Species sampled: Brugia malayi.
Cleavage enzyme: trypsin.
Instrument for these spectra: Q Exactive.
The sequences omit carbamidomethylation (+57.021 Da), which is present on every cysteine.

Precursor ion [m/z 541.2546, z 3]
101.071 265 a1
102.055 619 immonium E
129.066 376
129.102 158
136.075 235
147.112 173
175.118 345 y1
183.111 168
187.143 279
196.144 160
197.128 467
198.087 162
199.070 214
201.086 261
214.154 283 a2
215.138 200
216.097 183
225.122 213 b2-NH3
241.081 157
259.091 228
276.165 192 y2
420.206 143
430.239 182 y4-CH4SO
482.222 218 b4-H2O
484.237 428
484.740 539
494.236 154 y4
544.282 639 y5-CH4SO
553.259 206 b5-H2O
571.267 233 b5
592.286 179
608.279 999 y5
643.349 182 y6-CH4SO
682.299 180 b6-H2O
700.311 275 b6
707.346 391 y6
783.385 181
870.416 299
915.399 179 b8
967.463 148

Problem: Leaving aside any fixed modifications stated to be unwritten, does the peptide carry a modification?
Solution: Yes: oxidation on M12.

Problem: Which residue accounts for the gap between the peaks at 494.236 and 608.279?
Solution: gap=114.043; residue=asparagine (N); residue mass=114.043

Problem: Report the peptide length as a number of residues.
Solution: Length: 14 residues.

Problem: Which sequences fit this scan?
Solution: QIEEAESQVNAM[Oxidation]TR, 0.99
Probably mixed in: IPSSYISEGK/2 at m/z 540.78, with y1 147.112, y4 420.206, y7 783.385, y8 870.416, y9 967.463